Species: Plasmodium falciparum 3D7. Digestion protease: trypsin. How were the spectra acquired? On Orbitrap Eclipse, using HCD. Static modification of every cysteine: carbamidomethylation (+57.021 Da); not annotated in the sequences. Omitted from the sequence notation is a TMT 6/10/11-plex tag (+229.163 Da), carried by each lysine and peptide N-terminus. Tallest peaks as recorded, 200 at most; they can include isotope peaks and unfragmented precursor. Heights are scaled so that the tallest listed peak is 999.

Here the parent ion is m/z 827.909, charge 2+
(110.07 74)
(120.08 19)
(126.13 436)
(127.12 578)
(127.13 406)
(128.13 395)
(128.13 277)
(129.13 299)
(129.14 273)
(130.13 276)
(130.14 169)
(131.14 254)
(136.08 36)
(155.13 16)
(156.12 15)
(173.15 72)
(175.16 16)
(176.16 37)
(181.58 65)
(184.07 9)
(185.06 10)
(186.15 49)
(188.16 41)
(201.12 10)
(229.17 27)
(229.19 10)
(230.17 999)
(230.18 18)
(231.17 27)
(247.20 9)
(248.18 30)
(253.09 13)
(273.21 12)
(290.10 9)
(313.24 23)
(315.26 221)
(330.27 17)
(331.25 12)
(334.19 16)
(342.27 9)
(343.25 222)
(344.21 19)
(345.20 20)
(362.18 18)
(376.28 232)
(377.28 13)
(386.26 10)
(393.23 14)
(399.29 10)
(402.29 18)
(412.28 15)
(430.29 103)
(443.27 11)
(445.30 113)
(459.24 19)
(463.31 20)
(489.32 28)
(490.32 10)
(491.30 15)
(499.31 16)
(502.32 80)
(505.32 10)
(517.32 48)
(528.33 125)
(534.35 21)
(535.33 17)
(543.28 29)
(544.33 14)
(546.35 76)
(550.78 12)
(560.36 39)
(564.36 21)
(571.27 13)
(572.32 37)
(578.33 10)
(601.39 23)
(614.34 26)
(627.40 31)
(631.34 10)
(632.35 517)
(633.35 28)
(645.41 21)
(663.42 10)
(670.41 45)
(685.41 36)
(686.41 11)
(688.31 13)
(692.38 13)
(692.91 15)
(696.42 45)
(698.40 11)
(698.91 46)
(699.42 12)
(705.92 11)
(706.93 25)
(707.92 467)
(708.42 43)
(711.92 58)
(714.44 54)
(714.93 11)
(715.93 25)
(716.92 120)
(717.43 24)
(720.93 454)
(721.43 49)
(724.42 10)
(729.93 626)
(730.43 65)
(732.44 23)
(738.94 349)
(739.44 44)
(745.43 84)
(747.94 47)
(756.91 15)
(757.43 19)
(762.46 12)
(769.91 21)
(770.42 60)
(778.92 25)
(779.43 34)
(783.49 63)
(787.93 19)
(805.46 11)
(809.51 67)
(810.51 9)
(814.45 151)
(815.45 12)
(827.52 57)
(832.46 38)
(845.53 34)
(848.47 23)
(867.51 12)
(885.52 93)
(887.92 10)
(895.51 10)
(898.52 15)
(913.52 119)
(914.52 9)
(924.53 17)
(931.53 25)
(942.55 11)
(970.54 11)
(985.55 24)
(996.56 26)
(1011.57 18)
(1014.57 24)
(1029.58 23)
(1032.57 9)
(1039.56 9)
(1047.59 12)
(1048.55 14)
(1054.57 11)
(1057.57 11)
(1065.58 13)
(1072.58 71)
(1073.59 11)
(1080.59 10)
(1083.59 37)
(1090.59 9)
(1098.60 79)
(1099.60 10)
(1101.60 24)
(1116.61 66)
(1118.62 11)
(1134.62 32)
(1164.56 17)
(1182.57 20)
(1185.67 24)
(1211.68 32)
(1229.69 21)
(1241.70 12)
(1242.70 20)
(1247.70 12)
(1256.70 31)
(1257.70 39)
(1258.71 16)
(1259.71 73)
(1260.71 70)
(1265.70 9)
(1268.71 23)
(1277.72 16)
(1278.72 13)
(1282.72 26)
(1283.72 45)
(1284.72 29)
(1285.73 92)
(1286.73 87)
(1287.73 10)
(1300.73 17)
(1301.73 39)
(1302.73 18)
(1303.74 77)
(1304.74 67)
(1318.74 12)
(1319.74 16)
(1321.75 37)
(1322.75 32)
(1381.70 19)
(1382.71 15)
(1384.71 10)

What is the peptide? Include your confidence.
ISSDIS(ph)VTS(ph)K (probable, 95%)

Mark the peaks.
126.13 reporter, 127.12 reporter, 127.13 reporter, 128.13 reporter, 128.13 reporter, 129.13 reporter, 129.14 reporter, 130.13 reporter, 130.14 reporter, 131.14 reporter, 230.17 cleaved tag, 231.17 cleaved tag M+1, 290.10 int SSD, 315.26 a1, 343.25 b1, 376.28 y1, 377.28 y1 M+1, 402.29 a2, 412.28 b2-H2O, 430.29 b2, 445.30 y2-H3PO4, 489.32 a3, 499.31 b3-H2O, 517.32 b3, 543.28 y2, 546.35 y3-H3PO4, 614.34 b4-H2O, 632.35 b4, 633.35 b4 M+1, 645.41 y4-H3PO4, 717.43 a5, 745.43 b5, 778.92 prec-H3PO4^2+, 779.43 prec-H3PO4^2+ M+1, 814.45 b6-H3PO4, 815.45 b6-H3PO4 M+1, 913.52 b7-H3PO4, 914.52 b7-H3PO4 M+1, 1014.57 b8-H3PO4